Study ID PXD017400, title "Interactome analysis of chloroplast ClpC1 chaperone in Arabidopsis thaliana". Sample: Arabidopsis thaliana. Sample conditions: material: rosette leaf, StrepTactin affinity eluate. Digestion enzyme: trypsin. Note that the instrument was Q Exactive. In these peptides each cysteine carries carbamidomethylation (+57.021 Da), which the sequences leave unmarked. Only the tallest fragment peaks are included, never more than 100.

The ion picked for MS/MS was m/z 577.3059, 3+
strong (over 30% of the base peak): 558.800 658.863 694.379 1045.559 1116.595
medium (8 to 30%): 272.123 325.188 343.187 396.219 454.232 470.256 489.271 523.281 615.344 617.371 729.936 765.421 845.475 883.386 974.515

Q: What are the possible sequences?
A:
  AEAAASLAAEDLKDINK, very strong

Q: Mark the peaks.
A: y10 at 1116.595 | y9 at 1045.559 | y10^2 at 558.800 | y13^2 at 694.379 | y12^2 at 658.863 | b3 at 272.123 | y8 at 974.515 | y15^2 at 765.421 | y7 at 845.475 | y4 at 489.271 | y11^2 at 615.344 | y5 at 617.371 | y9^2 at 523.281

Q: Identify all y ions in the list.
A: y4, y5, y7, y8, y9, y10, y11, y12, y13 and y15.